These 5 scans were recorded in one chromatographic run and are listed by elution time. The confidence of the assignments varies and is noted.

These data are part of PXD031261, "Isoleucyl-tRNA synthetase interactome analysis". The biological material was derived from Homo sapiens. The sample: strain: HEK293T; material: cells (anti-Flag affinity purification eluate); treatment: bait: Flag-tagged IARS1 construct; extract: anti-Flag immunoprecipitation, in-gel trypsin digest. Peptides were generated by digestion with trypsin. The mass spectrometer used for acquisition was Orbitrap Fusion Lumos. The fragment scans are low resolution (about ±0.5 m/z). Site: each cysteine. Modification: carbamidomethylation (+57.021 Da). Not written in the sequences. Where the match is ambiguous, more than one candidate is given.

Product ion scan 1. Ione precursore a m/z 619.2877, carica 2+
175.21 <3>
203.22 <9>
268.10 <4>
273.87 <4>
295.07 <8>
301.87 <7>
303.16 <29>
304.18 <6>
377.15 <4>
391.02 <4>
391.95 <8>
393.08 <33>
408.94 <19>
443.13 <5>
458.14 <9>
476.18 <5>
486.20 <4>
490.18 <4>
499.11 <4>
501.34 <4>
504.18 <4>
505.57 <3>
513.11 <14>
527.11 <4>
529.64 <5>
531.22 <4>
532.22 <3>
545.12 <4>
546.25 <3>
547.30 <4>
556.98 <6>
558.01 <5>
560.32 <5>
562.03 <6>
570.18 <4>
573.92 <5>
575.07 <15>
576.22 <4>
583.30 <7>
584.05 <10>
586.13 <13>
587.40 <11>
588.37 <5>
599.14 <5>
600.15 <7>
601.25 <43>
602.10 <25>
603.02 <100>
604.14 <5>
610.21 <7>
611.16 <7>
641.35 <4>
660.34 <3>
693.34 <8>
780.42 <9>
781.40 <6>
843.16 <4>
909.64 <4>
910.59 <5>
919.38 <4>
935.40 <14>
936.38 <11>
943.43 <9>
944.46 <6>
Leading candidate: M[Oxidation]FYSFQDKR [confident]
Theoretical neutral mass: 1236.5597 Da
Intensity explained: 19%
Cleavages seen: 5 of 8
Peak annotations:
175.21 <3> = y1
203.22 <9> = unassigned
268.10 <4> = unassigned
273.87 <4> = unassigned
295.07 <8> = b2
301.87 <7> = unassigned
303.16 <29> = y2
304.18 <6> = unassigned
377.15 <4> = unassigned
391.02 <4> = unassigned
391.95 <8> = unassigned
393.08 <33> = unassigned
408.94 <19> = unassigned
443.13 <5> = unassigned
458.14 <9> = b3
476.18 <5> = unassigned
486.20 <4> = unassigned
490.18 <4> = unassigned
499.11 <4> = unassigned
501.34 <4> = unassigned
504.18 <4> = unassigned
505.57 <3> = unassigned
513.11 <14> = unassigned
527.11 <4> = b4-H2O
529.64 <5> = unassigned
531.22 <4> = unassigned
532.22 <3> = unassigned
545.12 <4> = b4
546.25 <3> = unassigned
547.30 <4> = unassigned
556.98 <6> = unassigned
558.01 <5> = unassigned
560.32 <5> = unassigned
562.03 <6> = unassigned
570.18 <4> = unassigned
573.92 <5> = unassigned
575.07 <15> = unassigned
576.22 <4> = unassigned
583.30 <7> = unassigned
584.05 <10> = unassigned
586.13 <13> = unassigned
587.40 <11> = unassigned
588.37 <5> = unassigned
599.14 <5> = unassigned
600.15 <7> = unassigned
601.25 <43> = unassigned
602.10 <25> = unassigned
603.02 <100> = unassigned
604.14 <5> = unassigned
610.21 <7> = unassigned
611.16 <7> = unassigned
641.35 <4> = unassigned
660.34 <3> = unassigned
693.34 <8> = y5
780.42 <9> = y6
781.40 <6> = unassigned
843.16 <4> = unassigned
909.64 <4> = unassigned
910.59 <5> = unassigned
919.38 <4> = unassigned
935.40 <14> = b7
936.38 <11> = b7 iso1
943.43 <9> = y7
944.46 <6> = y7 iso1

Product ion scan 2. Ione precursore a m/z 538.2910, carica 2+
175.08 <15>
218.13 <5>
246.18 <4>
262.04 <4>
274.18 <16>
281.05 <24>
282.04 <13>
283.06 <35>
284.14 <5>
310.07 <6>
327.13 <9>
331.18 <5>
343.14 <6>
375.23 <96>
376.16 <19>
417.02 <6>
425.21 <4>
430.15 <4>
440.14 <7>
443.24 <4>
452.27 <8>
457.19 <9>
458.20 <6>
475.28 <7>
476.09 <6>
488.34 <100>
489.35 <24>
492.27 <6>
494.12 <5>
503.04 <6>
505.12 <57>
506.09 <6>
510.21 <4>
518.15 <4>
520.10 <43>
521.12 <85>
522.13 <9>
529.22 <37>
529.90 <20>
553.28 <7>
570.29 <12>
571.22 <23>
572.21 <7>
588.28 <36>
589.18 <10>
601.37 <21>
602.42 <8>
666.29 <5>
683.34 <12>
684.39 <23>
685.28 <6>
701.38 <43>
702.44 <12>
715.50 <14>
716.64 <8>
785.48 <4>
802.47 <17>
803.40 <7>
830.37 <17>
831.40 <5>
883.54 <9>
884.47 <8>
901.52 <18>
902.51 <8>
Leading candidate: GDTSNIITVR [confident]
Theoretical neutral mass: 1074.5669 Da
Intensity explained: 59%
Cleavages seen: 7 of 9
Peak annotations:
175.08 <15> = y1
218.13 <5> = unassigned
246.18 <4> = a3
262.04 <4> = unassigned
274.18 <16> = y2 or b3
281.05 <24> = unassigned
282.04 <13> = unassigned
283.06 <35> = unassigned
284.14 <5> = unassigned
310.07 <6> = unassigned
327.13 <9> = unassigned
331.18 <5> = unassigned
343.14 <6> = b4-H2O
375.23 <96> = y3
376.16 <19> = y3 iso1
417.02 <6> = unassigned
425.21 <4> = unassigned
430.15 <4> = unassigned
440.14 <7> = unassigned
443.24 <4> = unassigned
452.27 <8> = y8^2
457.19 <9> = b5-H2O
458.20 <6> = unassigned
475.28 <7> = b5
476.09 <6> = unassigned
488.34 <100> = y4
489.35 <24> = y4 iso1
492.27 <6> = unassigned
494.12 <5> = unassigned
503.04 <6> = unassigned
505.12 <57> = unassigned
506.09 <6> = unassigned
510.21 <4> = unassigned
518.15 <4> = unassigned
520.10 <43> = unassigned
521.12 <85> = unassigned
522.13 <9> = unassigned
529.22 <37> = prec-H2O^2
529.90 <20> = unassigned
553.28 <7> = unassigned
570.29 <12> = b6-H2O
571.22 <23> = b6-NH3
572.21 <7> = b6-NH3 iso1
588.28 <36> = b6
589.18 <10> = b6 iso1
601.37 <21> = y5
602.42 <8> = y5 iso1
666.29 <5> = unassigned
683.34 <12> = b7-H2O
684.39 <23> = b7-NH3
685.28 <6> = b7-NH3 iso1
701.38 <43> = b7
702.44 <12> = b7 iso1
715.50 <14> = y6
716.64 <8> = y6 iso1
785.48 <4> = unassigned
802.47 <17> = y7
803.40 <7> = y7 iso1
830.37 <17> = unassigned
831.40 <5> = unassigned
883.54 <9> = b9-H2O
884.47 <8> = unassigned
901.52 <18> = b9
902.51 <8> = b9 iso1

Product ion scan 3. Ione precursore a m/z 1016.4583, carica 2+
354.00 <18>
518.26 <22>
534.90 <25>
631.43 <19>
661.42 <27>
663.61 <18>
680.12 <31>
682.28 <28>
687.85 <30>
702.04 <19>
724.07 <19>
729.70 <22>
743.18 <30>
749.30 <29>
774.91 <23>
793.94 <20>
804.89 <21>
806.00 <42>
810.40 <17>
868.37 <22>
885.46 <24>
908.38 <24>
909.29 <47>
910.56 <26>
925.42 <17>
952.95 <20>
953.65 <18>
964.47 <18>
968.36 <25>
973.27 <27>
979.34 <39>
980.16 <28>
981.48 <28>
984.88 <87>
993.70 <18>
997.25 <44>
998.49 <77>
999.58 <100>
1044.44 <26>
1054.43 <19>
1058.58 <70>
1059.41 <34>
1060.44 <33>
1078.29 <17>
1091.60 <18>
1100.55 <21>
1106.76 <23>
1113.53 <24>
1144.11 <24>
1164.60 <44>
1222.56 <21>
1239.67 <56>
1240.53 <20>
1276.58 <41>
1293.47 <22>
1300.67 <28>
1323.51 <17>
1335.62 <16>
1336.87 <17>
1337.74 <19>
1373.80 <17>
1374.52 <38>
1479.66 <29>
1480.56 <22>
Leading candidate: NSSTYWEGKADM[Oxidation]ETLQR [probable]
Theoretical neutral mass: 2030.9004 Da
Intensity explained: 18%
Cleavages seen: 7 of 16
Peak annotations:
354.00 <18> = unassigned
518.26 <22> = unassigned
534.90 <25> = unassigned
631.43 <19> = unassigned
661.42 <27> = unassigned
663.61 <18> = unassigned
680.12 <31> = unassigned
682.28 <28> = unassigned
687.85 <30> = unassigned
702.04 <19> = unassigned
724.07 <19> = unassigned
729.70 <22> = unassigned
743.18 <30> = unassigned
749.30 <29> = unassigned
774.91 <23> = unassigned
793.94 <20> = unassigned
804.89 <21> = unassigned
806.00 <42> = unassigned
810.40 <17> = unassigned
868.37 <22> = b7
885.46 <24> = unassigned
908.38 <24> = y7
909.29 <47> = unassigned
910.56 <26> = unassigned
925.42 <17> = b8
952.95 <20> = unassigned
953.65 <18> = unassigned
964.47 <18> = unassigned
968.36 <25> = unassigned
973.27 <27> = unassigned
979.34 <39> = y8
980.16 <28> = y8 iso1
981.48 <28> = unassigned
984.88 <87> = unassigned
993.70 <18> = unassigned
997.25 <44> = unassigned
998.49 <77> = unassigned
999.58 <100> = unassigned
1044.44 <26> = unassigned
1054.43 <19> = unassigned
1058.58 <70> = unassigned
1059.41 <34> = unassigned
1060.44 <33> = unassigned
1078.29 <17> = unassigned
1091.60 <18> = unassigned
1100.55 <21> = unassigned
1106.76 <23> = unassigned
1113.53 <24> = unassigned
1144.11 <24> = unassigned
1164.60 <44> = y10
1222.56 <21> = b11-NH3
1239.67 <56> = b11
1240.53 <20> = b11 iso1
1276.58 <41> = unassigned
1293.47 <22> = y11
1300.67 <28> = unassigned
1323.51 <17> = unassigned
1335.62 <16> = unassigned
1336.87 <17> = unassigned
1337.74 <19> = unassigned
1373.80 <17> = unassigned
1374.52 <38> = unassigned
1479.66 <29> = y12
1480.56 <22> = y12 iso1

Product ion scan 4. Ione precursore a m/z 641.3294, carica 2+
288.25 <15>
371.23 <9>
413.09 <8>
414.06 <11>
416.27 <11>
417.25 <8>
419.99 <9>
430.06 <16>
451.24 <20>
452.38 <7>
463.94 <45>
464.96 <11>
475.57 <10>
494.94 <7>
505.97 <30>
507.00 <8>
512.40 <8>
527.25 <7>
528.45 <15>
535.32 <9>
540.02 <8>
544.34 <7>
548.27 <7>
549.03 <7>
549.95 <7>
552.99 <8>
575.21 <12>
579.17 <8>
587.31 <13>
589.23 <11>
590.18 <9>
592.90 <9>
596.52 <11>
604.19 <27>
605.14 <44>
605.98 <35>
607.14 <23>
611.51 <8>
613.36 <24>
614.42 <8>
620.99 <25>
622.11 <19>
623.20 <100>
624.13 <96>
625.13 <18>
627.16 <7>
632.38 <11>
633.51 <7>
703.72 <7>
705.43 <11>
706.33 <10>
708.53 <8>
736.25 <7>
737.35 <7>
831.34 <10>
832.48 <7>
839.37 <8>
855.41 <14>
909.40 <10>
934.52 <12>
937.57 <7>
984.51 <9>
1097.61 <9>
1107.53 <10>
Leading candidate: AILEM[Oxidation]EQYIR [probable]
Theoretical neutral mass: 1280.6435 Da
Intensity explained: 12%
Cleavages seen: 8 of 9
Peak annotations:
288.25 <15> = y2
371.23 <9> = unassigned
413.09 <8> = unassigned
414.06 <11> = unassigned
416.27 <11> = unassigned
417.25 <8> = unassigned
419.99 <9> = unassigned
430.06 <16> = unassigned
451.24 <20> = y3
452.38 <7> = y3 iso1
463.94 <45> = unassigned
464.96 <11> = unassigned
475.57 <10> = unassigned
494.94 <7> = unassigned
505.97 <30> = unassigned
507.00 <8> = unassigned
512.40 <8> = unassigned
527.25 <7> = unassigned
528.45 <15> = unassigned
535.32 <9> = unassigned
540.02 <8> = unassigned
544.34 <7> = unassigned
548.27 <7> = unassigned
549.03 <7> = unassigned
549.95 <7> = unassigned
552.99 <8> = unassigned
575.21 <12> = unassigned
579.17 <8> = y4
587.31 <13> = unassigned
589.23 <11> = unassigned
590.18 <9> = unassigned
592.90 <9> = unassigned
596.52 <11> = unassigned
604.19 <27> = unassigned
605.14 <44> = unassigned
605.98 <35> = unassigned
607.14 <23> = unassigned
611.51 <8> = unassigned
613.36 <24> = unassigned
614.42 <8> = unassigned
620.99 <25> = unassigned
622.11 <19> = unassigned
623.20 <100> = unassigned
624.13 <96> = unassigned
625.13 <18> = unassigned
627.16 <7> = unassigned
632.38 <11> = prec-H2O^2
633.51 <7> = unassigned
703.72 <7> = unassigned
705.43 <11> = unassigned
706.33 <10> = unassigned
708.53 <8> = y5
736.25 <7> = unassigned
737.35 <7> = unassigned
831.34 <10> = b7
832.48 <7> = unassigned
839.37 <8> = unassigned
855.41 <14> = y6
909.40 <10> = unassigned
934.52 <12> = unassigned
937.57 <7> = unassigned
984.51 <9> = y7
1097.61 <9> = y8
1107.53 <10> = b9

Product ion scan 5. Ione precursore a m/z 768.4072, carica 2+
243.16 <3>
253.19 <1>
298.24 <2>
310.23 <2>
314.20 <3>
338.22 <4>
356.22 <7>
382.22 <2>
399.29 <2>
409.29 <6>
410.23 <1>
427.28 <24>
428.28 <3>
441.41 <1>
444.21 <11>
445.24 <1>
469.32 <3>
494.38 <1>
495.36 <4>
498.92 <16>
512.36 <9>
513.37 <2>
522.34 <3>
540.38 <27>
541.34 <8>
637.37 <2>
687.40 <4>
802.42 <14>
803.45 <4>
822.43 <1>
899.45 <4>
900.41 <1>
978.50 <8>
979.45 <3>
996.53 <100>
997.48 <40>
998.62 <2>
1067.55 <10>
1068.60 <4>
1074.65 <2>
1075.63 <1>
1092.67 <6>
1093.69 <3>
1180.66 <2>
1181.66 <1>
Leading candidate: no confident match